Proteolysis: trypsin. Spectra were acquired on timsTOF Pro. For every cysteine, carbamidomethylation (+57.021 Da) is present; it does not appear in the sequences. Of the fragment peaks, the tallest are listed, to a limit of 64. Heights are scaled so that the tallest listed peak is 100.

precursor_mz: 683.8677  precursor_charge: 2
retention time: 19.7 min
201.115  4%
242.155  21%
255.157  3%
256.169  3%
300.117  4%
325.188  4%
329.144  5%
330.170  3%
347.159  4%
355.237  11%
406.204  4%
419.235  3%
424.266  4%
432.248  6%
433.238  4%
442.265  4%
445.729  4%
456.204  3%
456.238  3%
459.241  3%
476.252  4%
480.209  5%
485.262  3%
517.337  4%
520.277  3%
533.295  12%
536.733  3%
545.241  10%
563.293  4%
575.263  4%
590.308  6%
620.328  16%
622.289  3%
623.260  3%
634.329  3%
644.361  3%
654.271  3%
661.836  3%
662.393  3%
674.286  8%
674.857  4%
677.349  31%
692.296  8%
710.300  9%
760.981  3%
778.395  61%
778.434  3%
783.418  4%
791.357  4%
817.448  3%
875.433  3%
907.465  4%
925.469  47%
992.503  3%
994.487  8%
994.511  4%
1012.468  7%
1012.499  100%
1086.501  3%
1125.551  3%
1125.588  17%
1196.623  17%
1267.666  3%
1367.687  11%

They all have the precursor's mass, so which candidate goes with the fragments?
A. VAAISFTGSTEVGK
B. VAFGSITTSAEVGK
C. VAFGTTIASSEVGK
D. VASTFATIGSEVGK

A (VAAISFTGSTEVGK).

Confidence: 0.99
Ion assignments: AAI internal = 256.169; y7-H2O++ = 330.170; TGST internal = 347.159; b4 = 355.237; y4 = 432.248; b5 = 442.265; y5 = 533.295; y11++ = 563.293; y12-NH3++ = 590.308; y6 = 620.328; y13++ = 634.329; prec-H2O++ = 674.857; y7 = 677.349; y8 = 778.395; y9-H2O = 907.465; y9 = 925.469; y10-H2O = 994.487; y10 = 1012.499; y11 = 1125.588; y12 = 1196.623; y13 = 1267.666